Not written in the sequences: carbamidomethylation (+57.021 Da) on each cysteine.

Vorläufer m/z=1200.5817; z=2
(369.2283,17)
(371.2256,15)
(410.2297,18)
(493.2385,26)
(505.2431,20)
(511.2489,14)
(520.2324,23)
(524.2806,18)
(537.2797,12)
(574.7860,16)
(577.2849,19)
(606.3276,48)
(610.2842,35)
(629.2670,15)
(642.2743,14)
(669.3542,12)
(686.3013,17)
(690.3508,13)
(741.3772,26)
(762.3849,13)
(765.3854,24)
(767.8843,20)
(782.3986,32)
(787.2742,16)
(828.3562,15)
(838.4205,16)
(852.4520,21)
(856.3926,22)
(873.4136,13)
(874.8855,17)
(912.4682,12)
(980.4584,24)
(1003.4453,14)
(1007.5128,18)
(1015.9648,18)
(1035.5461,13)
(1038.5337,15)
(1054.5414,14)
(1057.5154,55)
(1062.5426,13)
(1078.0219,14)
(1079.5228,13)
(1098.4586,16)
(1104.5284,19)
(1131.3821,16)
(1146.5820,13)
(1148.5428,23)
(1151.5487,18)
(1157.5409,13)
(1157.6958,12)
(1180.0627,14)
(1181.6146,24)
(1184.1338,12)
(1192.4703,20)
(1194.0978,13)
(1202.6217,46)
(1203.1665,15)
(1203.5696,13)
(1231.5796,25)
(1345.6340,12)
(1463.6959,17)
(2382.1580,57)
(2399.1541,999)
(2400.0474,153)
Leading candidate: YYSTLLQALQACDEQTVAAVR
Probability: 60%
Also possible: FTDEALRM[Oxidation]FRCLLAIEQDR (5%)
Assigned peaks (first sequence): y(11)++ 610.2842, b(6) 741.3772, b(9)-H2O 1035.5461, y(10) 1148.5428, b(10) 1181.6146

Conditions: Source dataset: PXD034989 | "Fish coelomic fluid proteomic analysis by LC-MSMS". Digestion was done with trypsin. Spectra were acquired on timsTOF Pro.